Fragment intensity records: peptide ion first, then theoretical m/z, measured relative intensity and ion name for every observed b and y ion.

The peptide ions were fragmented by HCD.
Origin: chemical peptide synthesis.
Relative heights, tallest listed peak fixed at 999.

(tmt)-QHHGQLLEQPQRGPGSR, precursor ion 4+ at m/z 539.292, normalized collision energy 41
175.119 240 <y1> | 248.147 10 <b2++> | 262.151 20 <y2> | 316.677 130 <b3++> | 319.172 20 <y3> |
345.188 270 <b4++> | 358.229 999 <b1> | 371.192 30 <y10+++> | 409.217 310 <b5++> | 416.225 110 <y4> |
427.733 80 <y8++> | 465.759 90 <b6++> | 473.247 250 <y5> | 491.762 90 <y9++> | 495.288 869 <b2> |
522.301 20 <b7++> | 556.284 50 <y10++> | 586.822 20 <b8++> | 612.826 40 <y11++> | 632.347 40 <b3> |
669.368 50 <y12++> | 689.368 30 <b4> | 699.378 30 <b10++> | 733.397 20 <y13++> | 761.908 80 <y14++> |
763.407 40 <b11++> | 817.427 20 <b5> | 854.459 20 <y8> | 982.518 10 <y9>

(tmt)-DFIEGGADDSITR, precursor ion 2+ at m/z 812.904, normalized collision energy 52
175.119 390 <y1> | 276.167 70 <y2> | 345.197 999 <b1> | 389.251 20 <y3> | 476.283 180 <y4> |
492.266 400 <b2> | 591.310 50 <y5> | 605.350 170 <b3> | 734.392 80 <b4> | 791.414 50 <b5> |
848.435 60 <b6> | 891.417 10 <y9> | 1034.499 10 <b8>

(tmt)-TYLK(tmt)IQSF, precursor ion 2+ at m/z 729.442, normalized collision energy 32
166.086 30 <y1> | 253.118 30 <y2> | 331.218 240 <b1> | 381.177 30 <y3> | 482.815 360 <b4++> |
494.281 140 <b2> | 539.357 460 <b5++> | 603.387 999 <b6++> | 607.365 120 <b3> | 646.903 440 <b7++> |
851.519 130 <y5> | 964.623 150 <b4> | 1077.707 40 <b5> | 1127.666 150 <y7>

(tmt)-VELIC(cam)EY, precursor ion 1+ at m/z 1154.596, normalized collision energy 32
329.239 240 <b1> | 458.281 919 <b2> | 471.154 30 <y3> | 571.365 999 <b3> | 684.449 519 <b4> |
844.480 210 <b5> | 973.523 180 <b6>

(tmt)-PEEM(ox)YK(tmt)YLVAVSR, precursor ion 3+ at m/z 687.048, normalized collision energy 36
175.119 999 <y1> | 262.151 120 <y2> | 361.219 50 <y3> | 432.257 150 <y4> | 456.266 250 <b2> |
531.325 170 <y5> | 582.869 90 <y8++> | 626.836 180 <b6++> | 644.409 150 <y6> | 664.400 190 <y9++> |
708.368 160 <b7++> | 764.910 120 <b8++> | 807.472 140 <y7> | 814.444 130 <b9++> | 849.962 120 <b10++> |
899.497 60 <b11++> | 943.013 80 <b12++>

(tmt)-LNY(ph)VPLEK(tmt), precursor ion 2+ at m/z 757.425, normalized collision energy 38
343.254 330 <b1> | 376.276 430 <y1> | 457.297 260 <b2> | 505.318 250 <y2> | 618.402 50 <y3> |
700.327 440 <b3> | 715.455 999 <y4> | 799.395 420 <b4> | 814.524 100 <y5> | 896.448 20 <b5> |
1009.532 60 <b6> | 1057.553 30 <y6> | 1138.575 70 <b7> | 1171.596 60 <y7>